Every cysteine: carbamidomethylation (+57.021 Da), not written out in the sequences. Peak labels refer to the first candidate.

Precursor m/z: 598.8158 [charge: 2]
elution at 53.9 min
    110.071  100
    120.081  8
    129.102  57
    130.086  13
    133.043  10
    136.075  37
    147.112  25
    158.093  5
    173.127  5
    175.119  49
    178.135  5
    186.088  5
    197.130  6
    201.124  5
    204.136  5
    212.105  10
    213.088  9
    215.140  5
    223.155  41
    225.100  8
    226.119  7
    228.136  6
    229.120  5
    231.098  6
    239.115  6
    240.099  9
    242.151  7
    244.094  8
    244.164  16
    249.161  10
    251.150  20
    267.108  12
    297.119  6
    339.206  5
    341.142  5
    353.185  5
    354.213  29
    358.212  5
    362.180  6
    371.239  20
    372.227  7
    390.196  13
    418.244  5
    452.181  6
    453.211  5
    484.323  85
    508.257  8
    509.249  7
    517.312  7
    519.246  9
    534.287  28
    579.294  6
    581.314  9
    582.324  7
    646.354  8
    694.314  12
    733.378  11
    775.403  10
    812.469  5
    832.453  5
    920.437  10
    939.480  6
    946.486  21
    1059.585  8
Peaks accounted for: imm. H = 110.071, y1-H2O = 129.102, y1-NH3 = 130.086, y1 = 147.112, a2 = 223.155, internal EGG = 244.094, b2 = 251.150, y4 = 390.196, y5 = 519.246, y7 = 733.378, y8 = 832.453, y9 = 946.486, y10 = 1059.585
Rank 1: HINVTIEGGEK (very high)
Modified residues: none | Formula: C51H85N15O18 | Calculated monoisotopic mass: 1195.6197 Da | Mass error: -2.2 ppm | Bonds covered: 7 of 10 | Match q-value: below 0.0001 | Protein's organism: Mus musculus
Probable co-eluting peptide: HELQANCYEEVKDR [z=3] - y1 = 175.119, b2 = 267.108, y3 = 418.244, b4 = 508.257, y4 = 517.312, b5 = 579.294, y5 = 646.354, y6 = 775.403

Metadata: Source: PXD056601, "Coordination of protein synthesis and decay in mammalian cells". The sample under study is from Mus musculus. The proteins underwent trypsin digestion. Fragmentation by HCD; spectra measured on Orbitrap Exploris 480.